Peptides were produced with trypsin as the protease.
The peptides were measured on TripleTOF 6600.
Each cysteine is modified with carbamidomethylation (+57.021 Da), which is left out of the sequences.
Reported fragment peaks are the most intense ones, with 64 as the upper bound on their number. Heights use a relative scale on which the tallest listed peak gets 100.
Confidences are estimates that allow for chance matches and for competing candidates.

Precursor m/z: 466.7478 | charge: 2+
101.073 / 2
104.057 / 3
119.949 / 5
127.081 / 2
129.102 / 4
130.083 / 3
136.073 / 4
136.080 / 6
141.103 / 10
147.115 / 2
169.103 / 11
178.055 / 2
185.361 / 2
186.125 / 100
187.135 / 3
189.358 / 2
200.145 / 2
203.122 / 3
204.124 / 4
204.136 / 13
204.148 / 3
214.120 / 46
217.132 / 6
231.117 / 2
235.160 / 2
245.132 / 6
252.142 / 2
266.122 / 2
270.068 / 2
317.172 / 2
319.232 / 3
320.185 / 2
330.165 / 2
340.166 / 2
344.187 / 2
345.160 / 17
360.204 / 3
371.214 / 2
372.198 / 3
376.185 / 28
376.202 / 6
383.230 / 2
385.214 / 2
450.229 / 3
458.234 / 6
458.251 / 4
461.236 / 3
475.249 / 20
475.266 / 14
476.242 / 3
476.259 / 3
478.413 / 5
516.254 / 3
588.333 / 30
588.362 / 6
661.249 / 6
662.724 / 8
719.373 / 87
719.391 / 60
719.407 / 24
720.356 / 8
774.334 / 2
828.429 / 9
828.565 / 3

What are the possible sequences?
NVMLVGDGK (99%)

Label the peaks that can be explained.
a2 = 186.125, y7 = 719.373, b2 = 214.120, y6 = 588.333, y4 = 376.185, y5 = 475.249, b3 = 345.160, y2 = 204.136, internal-ML = 245.132, precursor-17^2 = 458.234, y1-18 = 129.102, b4 = 458.251, y1-17 = 130.083, internal-VM-28 = 203.122, y7^2 = 360.204, y5 13C = 476.259, y1 = 147.115, internal-VM = 231.117, a3 = 317.172, internal-LVGD = 385.214